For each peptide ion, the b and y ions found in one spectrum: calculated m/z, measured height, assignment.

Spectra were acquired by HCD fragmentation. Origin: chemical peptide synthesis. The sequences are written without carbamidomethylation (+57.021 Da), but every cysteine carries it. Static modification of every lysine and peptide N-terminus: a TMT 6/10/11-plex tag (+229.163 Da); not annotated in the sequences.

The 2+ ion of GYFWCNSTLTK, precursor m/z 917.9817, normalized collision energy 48
287.192	999	b1
376.276	290	y1
450.255	919	b2
477.323	220	y2
590.407	60	y3
597.323	539	b3
691.455	40	y4
778.487	30	y5
783.403	110	b4
943.433	40	b5
1057.476	50	b6
1144.508	20	b7

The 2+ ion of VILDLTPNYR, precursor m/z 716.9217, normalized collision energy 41
175.119	589	y1
329.239	749	b1
338.182	110	y2
382.208	10	y6^2
442.323	390	b2
452.225	20	y3
549.278	320	y4
555.407	160	b3
650.326	80	y5
670.434	999	b4
763.410	789	y6
783.518	260	b5
878.437	140	y7
884.565	150	b6
991.521	160	y8
1095.661	20	b8
1104.605	230	y9

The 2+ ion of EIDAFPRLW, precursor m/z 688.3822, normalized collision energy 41
205.097	100	y1
318.181	80	y2
359.213	370	b1
472.297	120	b2
474.282	20	y3
529.795	130	b7^2
571.335	190	y4
586.337	80	b8^2
587.324	999	b3
658.361	699	b4
718.404	90	y5
789.441	829	y6
805.429	480	b5
902.482	30	b6
904.468	110	y7
1017.552	140	y8

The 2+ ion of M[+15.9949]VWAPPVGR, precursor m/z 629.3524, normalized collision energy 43
175.119	869	y1
232.140	240	y2
263.161	20	y5^2
331.209	50	y3
377.206	270	b1
428.262	270	y4
476.274	180	b2
525.314	999	y5
596.352	330	y6
662.353	140	b3
733.390	160	b4
782.431	260	y7
881.499	210	y8

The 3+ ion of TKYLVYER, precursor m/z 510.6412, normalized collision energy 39
175.119	999	y1
304.162	40	y2
331.218	60	b1
344.742	140	b2^2
426.273	270	b3^2
467.225	70	y3
482.815	739	b4^2
532.349	609	b5^2
566.293	80	y4
600.353	90	y7^2
613.881	180	b6^2
678.402	200	b7^2
679.377	110	y5
842.441	40	y6
964.623	20	b4

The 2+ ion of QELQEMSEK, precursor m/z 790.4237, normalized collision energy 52
358.229	999	b1
376.276	200	y1
487.271	989	b2
505.318	50	y2
592.350	50	y3
600.355	230	b3
723.391	20	y4
728.414	170	b4
852.433	10	y5
857.457	50	b5
988.497	10	b6

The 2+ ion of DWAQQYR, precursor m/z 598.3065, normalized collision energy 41
175.119	719	y1
338.182	160	y2
345.197	859	b1
466.241	100	y3
531.276	609	b2
594.299	90	y4
602.314	849	b3
665.337	200	y5
730.372	559	b4
851.416	999	y6
858.431	200	b5

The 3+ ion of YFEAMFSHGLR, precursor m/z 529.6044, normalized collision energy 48
175.119	320	y1
241.645	140	y4^2
285.161	30	y5^2
288.203	30	y2
345.224	330	y3
393.234	659	b1
482.283	170	y4
540.302	539	b2
569.315	250	y5
669.345	999	b3
716.384	170	y6
740.382	380	b4
847.424	40	y7
871.422	50	b5
918.461	20	y8